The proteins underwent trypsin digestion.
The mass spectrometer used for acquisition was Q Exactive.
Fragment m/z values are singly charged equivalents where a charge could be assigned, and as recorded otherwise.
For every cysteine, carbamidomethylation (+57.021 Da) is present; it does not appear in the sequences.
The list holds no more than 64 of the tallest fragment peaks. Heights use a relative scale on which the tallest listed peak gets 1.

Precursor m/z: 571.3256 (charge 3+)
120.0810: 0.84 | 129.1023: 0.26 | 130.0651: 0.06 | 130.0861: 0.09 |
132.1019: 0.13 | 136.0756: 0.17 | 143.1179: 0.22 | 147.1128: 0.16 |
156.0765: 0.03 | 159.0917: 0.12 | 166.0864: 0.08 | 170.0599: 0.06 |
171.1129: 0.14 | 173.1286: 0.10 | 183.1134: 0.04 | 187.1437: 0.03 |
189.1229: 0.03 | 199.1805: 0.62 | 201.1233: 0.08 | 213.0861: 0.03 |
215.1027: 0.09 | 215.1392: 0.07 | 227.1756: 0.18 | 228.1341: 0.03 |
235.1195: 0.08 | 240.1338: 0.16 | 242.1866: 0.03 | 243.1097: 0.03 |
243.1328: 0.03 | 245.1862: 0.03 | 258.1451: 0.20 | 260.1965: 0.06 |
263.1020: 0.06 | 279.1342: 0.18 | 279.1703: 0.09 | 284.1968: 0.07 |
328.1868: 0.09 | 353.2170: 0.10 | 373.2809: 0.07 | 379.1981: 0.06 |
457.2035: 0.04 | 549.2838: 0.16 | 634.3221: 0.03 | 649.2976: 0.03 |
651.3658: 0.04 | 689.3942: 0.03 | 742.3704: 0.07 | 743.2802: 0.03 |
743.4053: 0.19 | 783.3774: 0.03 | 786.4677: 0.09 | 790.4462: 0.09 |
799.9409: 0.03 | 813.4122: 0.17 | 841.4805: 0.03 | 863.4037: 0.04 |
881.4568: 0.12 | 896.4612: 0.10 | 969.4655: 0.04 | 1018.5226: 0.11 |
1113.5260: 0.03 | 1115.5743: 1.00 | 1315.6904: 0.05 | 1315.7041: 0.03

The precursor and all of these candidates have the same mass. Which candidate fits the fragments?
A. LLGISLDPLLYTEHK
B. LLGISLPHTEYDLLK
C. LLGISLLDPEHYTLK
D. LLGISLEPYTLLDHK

B = LLGISLPHTEYDLLK. Number of matched b and y ions: 7 for A, 13 for B, 8 for C and 7 for D.

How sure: 99%
Peak annotations: 129.10 y1-H2O | 130.09 y1-NH3 | 136.08 Imm-Y | 143.12 internal LG-CO | 147.11 y1 | 171.11 internal LG | 173.13 internal IS-CO | 183.11 internal IS-H2O | 187.14 y3 2+ | 199.18 a2 | 201.12 internal IS | 227.18 b2 | 235.12 internal PH | 240.13 internal GIS-H2O | 242.19 y2-H2O | 258.15 internal GIS | 260.20 y2 | 284.20 b3 | 373.28 y3 | 549.28 y9-H2O 2+ | 651.37 y5 | 743.41 y13 2+ | 799.94 y14 2+ | 881.46 y7 | 1018.52 y8 | 1115.57 y9 | 1315.69 y11